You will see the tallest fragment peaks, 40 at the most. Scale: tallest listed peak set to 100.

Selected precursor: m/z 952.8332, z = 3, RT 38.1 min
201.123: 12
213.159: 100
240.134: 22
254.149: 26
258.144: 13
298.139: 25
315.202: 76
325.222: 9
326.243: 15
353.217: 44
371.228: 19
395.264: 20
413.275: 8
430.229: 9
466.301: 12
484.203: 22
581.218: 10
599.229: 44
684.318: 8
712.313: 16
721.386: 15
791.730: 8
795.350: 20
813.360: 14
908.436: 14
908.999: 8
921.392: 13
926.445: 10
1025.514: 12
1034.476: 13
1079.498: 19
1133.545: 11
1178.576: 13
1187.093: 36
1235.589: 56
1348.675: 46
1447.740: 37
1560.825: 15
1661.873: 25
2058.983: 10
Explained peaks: 315.202 = y3; 430.229 = y4; 721.386 = y6; 1079.498 = y9; 1178.576 = y10; 1235.589 = y11; 1348.675 = y12; 1447.740 = y13; 1560.825 = y14; 1661.873 = y15; 1187.093 = y22²⁺; 213.159 = b2; 326.243 = b3; 413.275 = b4; 201.123 = y2-NH3; 395.264 = b4-H2O; 466.301 = b5-H2O; 240.134 = int APA; 298.139 = int PAE; 484.203 = int PAEGE; 599.229 = int PAEGED
Proposed sequence: VIISAPAEGEDITIVLGVNEDKYDPAK 99%
Theoretical neutral mass: 2855.4804 Da; Share of listed intensity explained: 69%; Protein: Glyceraldehyde-3-phosphate dehydrogenase (gap, B5Y8H9); Species: Coprothermobacter proteolyticus; Precursor neutral mass: 2855.478 Da; Order not shown by the fragments: V1-I2, P6-I12, N19-D21, K22-Y23, P25-K27

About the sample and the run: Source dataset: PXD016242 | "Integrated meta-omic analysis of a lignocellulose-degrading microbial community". Sample conditions: organism: SEM1b microbial consortium (Ruminiclostridium thermocellum, Coprothermobacter proteolyticus, Methanothermobacter thermautotrophicus and others); material: cells from culture; medium: spruce cellulose medium; time: 18 h. Digested with trypsin. The spectra come from Q Exactive, and fragmentation was by HCD.